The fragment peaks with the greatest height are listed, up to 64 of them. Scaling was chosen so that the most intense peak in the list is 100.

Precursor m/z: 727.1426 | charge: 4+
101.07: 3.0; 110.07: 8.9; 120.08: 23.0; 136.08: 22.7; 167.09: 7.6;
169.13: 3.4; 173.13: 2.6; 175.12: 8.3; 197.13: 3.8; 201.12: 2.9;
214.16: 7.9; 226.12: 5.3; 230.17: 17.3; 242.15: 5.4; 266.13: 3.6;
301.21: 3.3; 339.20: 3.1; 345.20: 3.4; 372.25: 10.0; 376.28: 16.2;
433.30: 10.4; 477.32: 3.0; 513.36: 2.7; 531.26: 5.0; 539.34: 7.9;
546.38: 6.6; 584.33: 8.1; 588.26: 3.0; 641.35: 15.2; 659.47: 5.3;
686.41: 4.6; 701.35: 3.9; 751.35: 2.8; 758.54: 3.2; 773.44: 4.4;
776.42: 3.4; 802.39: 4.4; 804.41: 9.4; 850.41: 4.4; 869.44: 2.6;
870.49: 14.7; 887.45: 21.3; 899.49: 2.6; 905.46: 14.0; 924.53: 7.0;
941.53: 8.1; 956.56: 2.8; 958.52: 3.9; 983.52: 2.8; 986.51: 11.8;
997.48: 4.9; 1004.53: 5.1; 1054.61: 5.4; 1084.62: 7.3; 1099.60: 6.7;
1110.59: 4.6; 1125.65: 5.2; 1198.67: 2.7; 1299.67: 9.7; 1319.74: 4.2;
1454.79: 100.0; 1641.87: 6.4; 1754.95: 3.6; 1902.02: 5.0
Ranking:
- [+229.1629]-AAPDGYTVFIGGAHH[+57.0215]AIAPSFYK[+229.1629]	80%
- [+229.1629]-AAPDGYTVFIGGAH[+57.0215]HAIAPSFYK[+229.1629]	10%
The doubt is over which residue is modified.
Fragment annotation, taking the likeliest candidate: 110.07 = immonium H, 120.08 = immonium F, 136.08 = immonium Y, 173.13 = int. TV-CO, 201.12 = int. TV, 230.17 = tag ion, 266.13 = int. H[+57.0215]A, 301.21 = b1, 372.25 = b2, 376.28 = y1, 539.34 = y2, 584.33 = b4, 641.35 = b5, 686.41 = y3, 773.44 = y4, 776.42 = a6, 804.41 = b6, 870.49 = y5, 887.45 = b7-H2O, 905.46 = b7, 941.53 = y6, 986.51 = b8-H2O, 1004.53 = b8, 1054.61 = y7, 1110.59 = b20^2, 1125.65 = y8, 1319.74 = y9, 1641.87 = y13, 1754.95 = y14, 1902.02 = y15

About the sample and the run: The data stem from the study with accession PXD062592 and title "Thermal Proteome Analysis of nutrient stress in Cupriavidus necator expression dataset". Sampled organism(s): Cupriavidus necator H16. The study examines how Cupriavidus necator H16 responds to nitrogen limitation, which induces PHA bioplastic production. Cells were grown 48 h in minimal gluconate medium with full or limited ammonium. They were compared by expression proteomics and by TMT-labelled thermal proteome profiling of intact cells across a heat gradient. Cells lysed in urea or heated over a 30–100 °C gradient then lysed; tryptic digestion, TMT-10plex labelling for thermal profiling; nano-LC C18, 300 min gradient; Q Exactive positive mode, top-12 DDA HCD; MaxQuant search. Experimental condition: strain: H16; material: cells. The peptides come from proteins digested with trypsin. Spectrometer: Q Exactive. Fragment peaks have been charge-reduced to 1+ wherever their charge could be determined.